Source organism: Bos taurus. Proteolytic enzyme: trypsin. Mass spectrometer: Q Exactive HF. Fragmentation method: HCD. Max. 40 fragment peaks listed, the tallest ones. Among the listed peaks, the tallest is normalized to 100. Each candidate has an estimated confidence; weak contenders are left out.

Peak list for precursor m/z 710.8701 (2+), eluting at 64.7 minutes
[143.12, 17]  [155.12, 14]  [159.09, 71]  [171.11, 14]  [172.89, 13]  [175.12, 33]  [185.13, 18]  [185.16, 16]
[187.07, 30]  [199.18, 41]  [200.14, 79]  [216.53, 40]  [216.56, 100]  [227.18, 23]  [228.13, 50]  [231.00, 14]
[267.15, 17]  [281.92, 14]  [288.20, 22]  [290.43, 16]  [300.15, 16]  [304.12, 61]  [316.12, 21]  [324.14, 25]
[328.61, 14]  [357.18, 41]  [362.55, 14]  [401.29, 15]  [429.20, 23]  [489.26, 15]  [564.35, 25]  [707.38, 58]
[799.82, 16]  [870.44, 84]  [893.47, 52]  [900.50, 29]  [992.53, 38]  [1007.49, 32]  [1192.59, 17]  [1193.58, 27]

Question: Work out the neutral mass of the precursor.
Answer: 1419.726 Da, found by subtracting 1.00728 from the m/z and multiplying the difference by 2.

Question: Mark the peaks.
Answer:
  143.12 a_2
  171.11 b_2
  175.12 y_1
  288.20 y_2
  300.15 b_3
  401.29 y_3
  429.20 b_4
  564.35 y_4
  893.47 y_7
  992.53 y_8

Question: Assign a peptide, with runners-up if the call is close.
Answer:
#1 LGEEVDDVYLIR (very strong)

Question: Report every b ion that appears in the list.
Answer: b2, b3 and b4.

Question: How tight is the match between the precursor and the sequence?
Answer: By calculation the m/z is 710.8696, which means an error of +0.8 ppm.

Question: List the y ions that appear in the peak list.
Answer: y1, y2, y3, y4, y7 and y8.